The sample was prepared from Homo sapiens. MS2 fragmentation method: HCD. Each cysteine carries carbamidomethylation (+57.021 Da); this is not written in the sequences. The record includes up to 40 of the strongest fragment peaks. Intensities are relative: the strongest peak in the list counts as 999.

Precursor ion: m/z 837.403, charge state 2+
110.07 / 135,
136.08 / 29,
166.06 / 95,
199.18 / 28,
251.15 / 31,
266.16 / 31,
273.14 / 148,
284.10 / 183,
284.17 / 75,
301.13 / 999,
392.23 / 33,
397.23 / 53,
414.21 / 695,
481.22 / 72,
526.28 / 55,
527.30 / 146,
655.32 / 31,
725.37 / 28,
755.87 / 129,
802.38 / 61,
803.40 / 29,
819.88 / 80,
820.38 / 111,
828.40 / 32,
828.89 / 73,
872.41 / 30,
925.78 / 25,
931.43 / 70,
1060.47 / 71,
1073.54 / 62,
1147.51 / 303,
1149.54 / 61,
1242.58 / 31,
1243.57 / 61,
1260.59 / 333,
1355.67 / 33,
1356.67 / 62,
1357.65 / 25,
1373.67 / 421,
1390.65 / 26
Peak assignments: y2 +HK 284.17 | y4 +NQ 526.28 | y5 +E 655.32 | y6 +F 802.38 | y7 +E 931.43 | y8 +E 1060.47 | y9 +S 1147.51 | y10 +L 1260.59 | y11 +L 1373.67 | y12²⁺ +H 755.87 | b2 +YH 301.13 | b3 +L 414.21 | b4 +L 527.30 | b7 +SEE 872.41 | b11 1390.65 | y2-H2O 266.16 | y10-H2O 1242.58 | y10-NH3 1243.57 | y11-H2O 1355.67 | b6-H2O 725.37 | a2 273.14 | parent-H2O²⁺ 828.40 | parent-NH3²⁺ 828.89 | internal HL 251.15 | Imm-H 110.07 | Imm-Y 136.08
Best hit: YHLLSEEFENQHK
Certainty: firm
PTMs: none | Molecular formula: C75H108N20O24 | Theoretical neutral mass: 1672.7845 Da | Matched intensity: 82% | Bond coverage: 10 of 12 | Taxon: Homo sapiens | Measured neutral mass: 1672.791 Da | Order not shown by the fragments: N10-Q11, H12-K13